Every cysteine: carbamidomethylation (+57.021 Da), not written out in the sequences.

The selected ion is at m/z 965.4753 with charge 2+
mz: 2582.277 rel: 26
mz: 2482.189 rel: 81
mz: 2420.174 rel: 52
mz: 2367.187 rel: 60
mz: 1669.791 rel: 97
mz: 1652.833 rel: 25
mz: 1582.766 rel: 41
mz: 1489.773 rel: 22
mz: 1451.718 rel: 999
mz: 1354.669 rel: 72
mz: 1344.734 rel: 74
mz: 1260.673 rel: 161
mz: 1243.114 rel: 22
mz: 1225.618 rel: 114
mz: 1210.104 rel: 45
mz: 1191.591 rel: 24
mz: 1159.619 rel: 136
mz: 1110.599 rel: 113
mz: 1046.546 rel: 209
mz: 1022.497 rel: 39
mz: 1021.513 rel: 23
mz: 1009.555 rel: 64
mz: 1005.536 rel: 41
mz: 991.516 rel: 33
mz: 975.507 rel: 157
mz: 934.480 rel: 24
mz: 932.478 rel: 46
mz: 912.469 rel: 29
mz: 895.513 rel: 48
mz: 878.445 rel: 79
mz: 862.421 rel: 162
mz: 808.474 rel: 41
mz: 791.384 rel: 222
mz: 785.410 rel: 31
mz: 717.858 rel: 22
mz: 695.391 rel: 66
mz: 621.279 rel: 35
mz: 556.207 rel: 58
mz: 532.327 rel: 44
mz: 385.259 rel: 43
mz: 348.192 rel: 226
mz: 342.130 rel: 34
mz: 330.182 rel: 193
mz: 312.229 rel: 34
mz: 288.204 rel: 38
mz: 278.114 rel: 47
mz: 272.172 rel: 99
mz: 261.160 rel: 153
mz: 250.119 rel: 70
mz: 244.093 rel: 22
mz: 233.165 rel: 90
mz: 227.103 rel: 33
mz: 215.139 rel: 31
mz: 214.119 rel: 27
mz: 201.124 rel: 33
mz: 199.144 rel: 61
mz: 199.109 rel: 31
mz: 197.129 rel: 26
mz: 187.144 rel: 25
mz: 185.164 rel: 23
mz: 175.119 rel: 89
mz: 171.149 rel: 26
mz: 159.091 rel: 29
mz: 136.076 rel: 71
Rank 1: LFSMPEDTNSLYFLPR 99%
Calculated mass: 1928.9342 Da
Precursor error: +0.9 ppm
Intensity explained: 54%
Bonds covered: 14 of 15
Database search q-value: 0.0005
Neutral mass: 1928.936 Da
What each peak is:
m/z 136.076: imm Y
m/z 175.119: y1
m/z 199.109: internal-PE-CO
m/z 201.124: internal-SL
m/z 227.103: internal-PE
m/z 233.165: a2
m/z 261.160: b2
m/z 272.172: y2
m/z 330.182: b3-H2O
m/z 342.130: internal-PED
m/z 348.192: b3
m/z 385.259: y3
m/z 532.327: y4
m/z 695.391: y5
m/z 717.858: y12-NH3++
m/z 808.474: y6
m/z 895.513: y7
m/z 1009.555: y8
m/z 1110.599: y9
m/z 1225.618: y10
m/z 1354.669: y11
m/z 1451.718: y12
m/z 1582.766: y13
m/z 1669.791: y14

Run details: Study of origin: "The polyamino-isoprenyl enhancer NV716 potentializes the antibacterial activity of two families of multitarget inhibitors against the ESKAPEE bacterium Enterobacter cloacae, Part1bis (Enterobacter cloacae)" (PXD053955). The sample was sourced from Enterobacter cloacae. Sample details: strain: ATCC 23355; material: cell lysate; extract: streptavidin enrichment of click-labelled proteins. Cleavage enzyme: trypsin. Mass spectrometer used: Q Exactive Plus. Where isotope peaks gave a fragment's charge, it was converted to its singly charged m/z.